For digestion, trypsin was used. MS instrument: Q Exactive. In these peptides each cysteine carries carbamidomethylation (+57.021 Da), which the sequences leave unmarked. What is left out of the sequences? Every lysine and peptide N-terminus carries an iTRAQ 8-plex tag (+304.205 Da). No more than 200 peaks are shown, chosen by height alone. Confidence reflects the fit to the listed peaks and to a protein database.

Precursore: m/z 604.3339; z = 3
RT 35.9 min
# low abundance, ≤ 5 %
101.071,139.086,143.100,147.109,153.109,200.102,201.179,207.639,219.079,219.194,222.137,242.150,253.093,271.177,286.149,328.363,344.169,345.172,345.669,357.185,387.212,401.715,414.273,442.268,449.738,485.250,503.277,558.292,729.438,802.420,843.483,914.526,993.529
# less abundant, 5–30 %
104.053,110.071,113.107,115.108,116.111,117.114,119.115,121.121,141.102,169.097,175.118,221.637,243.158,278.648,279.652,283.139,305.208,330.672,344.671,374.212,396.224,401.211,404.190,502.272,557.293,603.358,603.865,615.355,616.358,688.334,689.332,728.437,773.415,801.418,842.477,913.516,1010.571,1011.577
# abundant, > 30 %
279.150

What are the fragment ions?
imm(Q)	101.071
imm(M)	104.053
imm(H)	110.071
reporter ion	113.107
reporter ion	115.108
reporter ion	116.111
reporter ion	117.114
reporter ion	119.115
reporter ion	121.121
internal PA-CO	141.102
internal PA	169.097
y1+	175.118
internal QA	200.102
b1++	221.637
b1++ iso1	222.137
internal LQ	242.150
b2++	279.150
b2++ iso1	279.652
internal PAN	283.139
y2-NH3+	286.149
cleaved tag	305.208
b3++	344.671
b3++ iso1	345.172
y3-NH3+	357.185
y3+	374.212
internal LPAN	396.224
b4++	401.211
b4++ iso1	401.715
a1+	414.273
b1+	442.268
b5++	449.738
y4+	502.272
y4+ iso1	503.277
b2+	557.293
b2+ iso1	558.292
y5+	615.355
y5+ iso1	616.358
b3+	688.334
b3+ iso1	689.332
y6+	728.437
y6+ iso1	729.438
b4+	801.418
b4+ iso1	802.420
y7+	842.477
y7+ iso1	843.483
y8+	913.516
y8+ iso1	914.526
y9-NH3+	993.529
y9+	1010.571
y9+ iso1	1011.577

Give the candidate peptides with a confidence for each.
HDMLPANLLQAQR
Confidence: almost certain
Other possibilities: nothing close